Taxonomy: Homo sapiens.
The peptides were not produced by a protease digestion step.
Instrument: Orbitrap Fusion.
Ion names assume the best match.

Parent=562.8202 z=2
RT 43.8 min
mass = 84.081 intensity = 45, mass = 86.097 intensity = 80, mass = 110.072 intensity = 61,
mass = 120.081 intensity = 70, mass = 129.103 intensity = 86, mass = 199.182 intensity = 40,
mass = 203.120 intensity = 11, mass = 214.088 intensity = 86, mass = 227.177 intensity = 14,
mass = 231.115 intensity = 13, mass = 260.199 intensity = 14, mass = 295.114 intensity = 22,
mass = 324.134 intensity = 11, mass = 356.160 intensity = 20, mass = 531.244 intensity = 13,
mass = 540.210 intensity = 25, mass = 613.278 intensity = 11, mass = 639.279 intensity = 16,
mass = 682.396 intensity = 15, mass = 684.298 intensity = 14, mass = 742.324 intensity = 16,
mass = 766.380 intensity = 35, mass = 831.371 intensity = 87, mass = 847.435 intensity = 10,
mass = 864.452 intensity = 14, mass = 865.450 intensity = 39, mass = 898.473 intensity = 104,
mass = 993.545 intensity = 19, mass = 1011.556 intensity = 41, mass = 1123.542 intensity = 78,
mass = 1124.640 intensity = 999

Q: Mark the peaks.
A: {"y2 +KL": 260.199, "y6": 682.396, "y8 +SE": 898.473, "y9 +L": 1011.556, "b2 +LL": 227.177, "b7": 766.380, "b8 +V": 865.450, "b9 +K": 993.545, "b8-H2O": 847.435, "a2": 199.182, "p": 1124.640, "internal EHG": 324.134, "imm K-NH3": 84.081, "imm L/I": 86.097, "imm H": 110.072}

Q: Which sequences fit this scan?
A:
#1 LLSEHGEVKL (99%)

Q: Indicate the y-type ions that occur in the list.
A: y2, y6, y8 and y9.